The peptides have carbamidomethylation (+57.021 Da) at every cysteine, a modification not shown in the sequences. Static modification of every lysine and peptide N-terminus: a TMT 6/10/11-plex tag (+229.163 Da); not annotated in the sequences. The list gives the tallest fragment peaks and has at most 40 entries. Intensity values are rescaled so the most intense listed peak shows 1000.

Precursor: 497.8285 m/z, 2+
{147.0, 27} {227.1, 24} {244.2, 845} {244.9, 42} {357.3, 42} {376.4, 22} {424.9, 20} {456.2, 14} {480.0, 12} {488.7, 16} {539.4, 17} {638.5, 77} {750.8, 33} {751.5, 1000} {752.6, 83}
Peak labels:
147.0,y(1)
244.2,y(2)
357.3,y(3)
539.4,b(3)
638.5,b(4)
751.5,b(5)
227.1,y(2)-NH3
752.6,b(5) isotope
Peptide matches:
- VPIVIPQ (prob. 0.98)
PTMs: only the fixed ones; Molecular formula: C45[13C]4H84N9[15N]O11; Calculated mass: 993.6426 Da; Error: -0.1 ppm; Share of listed intensity explained: 93%; Bonds covered: 4 of 6; Protein match: Narbonolide/10-deoxymethynolide synthase PikA1 (PAPYR_8948, A0ABQ8U9J5); Position in protein: 9667-9673

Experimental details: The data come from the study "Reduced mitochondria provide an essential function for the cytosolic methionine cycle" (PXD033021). Species sampled: Paratrimastix pyriformis. Sample details: material: cells; tmt channels: differential centrifugation subcellular fractions (LOPIT). Proteins were cut into peptides with trypsin. These are CID spectra acquired on Orbitrap Fusion. Fragment m/z values are accurate only to about 0.5.